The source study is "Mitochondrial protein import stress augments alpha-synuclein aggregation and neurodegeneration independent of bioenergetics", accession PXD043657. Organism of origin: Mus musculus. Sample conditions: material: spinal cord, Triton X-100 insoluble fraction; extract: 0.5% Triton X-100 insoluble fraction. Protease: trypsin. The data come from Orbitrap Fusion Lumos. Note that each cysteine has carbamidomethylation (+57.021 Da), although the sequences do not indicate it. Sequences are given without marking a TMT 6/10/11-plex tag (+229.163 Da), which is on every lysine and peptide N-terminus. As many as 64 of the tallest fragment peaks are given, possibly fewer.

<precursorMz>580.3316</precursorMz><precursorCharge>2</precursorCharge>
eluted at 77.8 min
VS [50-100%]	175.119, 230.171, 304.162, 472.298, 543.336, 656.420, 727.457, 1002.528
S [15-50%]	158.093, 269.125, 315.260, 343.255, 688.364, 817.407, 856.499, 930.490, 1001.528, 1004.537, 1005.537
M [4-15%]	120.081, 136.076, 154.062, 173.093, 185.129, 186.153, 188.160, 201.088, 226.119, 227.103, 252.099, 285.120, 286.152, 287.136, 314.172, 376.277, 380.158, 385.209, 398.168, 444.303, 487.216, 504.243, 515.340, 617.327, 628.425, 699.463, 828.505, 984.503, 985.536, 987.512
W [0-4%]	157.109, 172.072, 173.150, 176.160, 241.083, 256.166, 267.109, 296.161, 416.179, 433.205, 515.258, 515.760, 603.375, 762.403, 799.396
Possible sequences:
#1 LEALAEER, 0.99
Chemical formula: C47[13C]4H87N12[15N]O17
Calculated monoisotopic mass: 1158.6447 Da
Error: +3.4 ppm
Explained intensity: 72%
Bonds covered: 7 of 7
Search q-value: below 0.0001
Source protein: Spectrin beta chain (Sptbn2, Q68FG2)
Species: Mus musculus
Residues the ladder does not order: none
Marked peaks:
175.119: y1+
304.162: y2+
433.205: y3+
504.243: y4+
617.327: y5+
688.364: y6+
817.407: y7+
343.255: b1+
472.298: b2+
543.336: b3+
656.420: b4+
727.457: b5+
856.499: b6+
985.536: b7+
157.109: y1-H2O+
158.093: y1-NH3+
286.152: y2-H2O+
287.136: y2-NH3+
416.179: y3-NH3+
487.216: y4-NH3+
799.396: y7-H2O+
315.260: a1+
444.303: a2+
515.340: a3+
628.425: a4+
699.463: a5+
828.505: a6+
173.093: int EA-CO
185.129: int AL
201.088: int EA
256.166: int ALA
296.161: int EAL-H2O
314.172: int EAL
385.209: int EALA
230.171: whole tag